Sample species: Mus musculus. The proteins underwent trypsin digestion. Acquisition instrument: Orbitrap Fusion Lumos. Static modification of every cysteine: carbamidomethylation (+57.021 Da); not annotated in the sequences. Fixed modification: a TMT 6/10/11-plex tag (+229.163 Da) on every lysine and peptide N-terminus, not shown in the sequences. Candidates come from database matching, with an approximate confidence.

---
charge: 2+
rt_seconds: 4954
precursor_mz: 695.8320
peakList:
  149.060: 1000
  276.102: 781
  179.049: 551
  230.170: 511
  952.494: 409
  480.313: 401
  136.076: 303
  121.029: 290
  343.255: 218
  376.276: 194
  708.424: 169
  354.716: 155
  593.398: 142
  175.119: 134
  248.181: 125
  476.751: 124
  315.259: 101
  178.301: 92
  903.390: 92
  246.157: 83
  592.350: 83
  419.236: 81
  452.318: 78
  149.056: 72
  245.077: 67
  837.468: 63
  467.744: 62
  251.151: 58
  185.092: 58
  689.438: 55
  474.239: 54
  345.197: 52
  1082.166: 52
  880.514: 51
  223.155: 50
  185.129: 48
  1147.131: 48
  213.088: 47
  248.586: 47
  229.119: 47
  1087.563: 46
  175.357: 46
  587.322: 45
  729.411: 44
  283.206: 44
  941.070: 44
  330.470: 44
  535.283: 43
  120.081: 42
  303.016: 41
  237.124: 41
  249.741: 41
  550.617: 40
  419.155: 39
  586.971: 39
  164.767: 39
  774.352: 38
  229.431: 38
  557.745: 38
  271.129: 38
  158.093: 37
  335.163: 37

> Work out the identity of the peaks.
179.049 = y1; 276.102 = y2; 343.255 = b1; 480.313 = b2; 593.398 = b3; 708.424 = b4; 354.716 = b4²⁺; 837.468 = b5; 419.236 = b5²⁺; 952.494 = b6; 476.751 = b6²⁺; 467.744 = b6-H2O²⁺; 315.259 = a1; 452.318 = a2; 223.155 = HL-CO internal; 229.119 = LD internal; 245.077 = DE internal; 251.151 = HL internal; 136.076 = immonium Y; 230.170 = cleaved tag

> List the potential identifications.
LHLDEDYPC
Confidence: 99%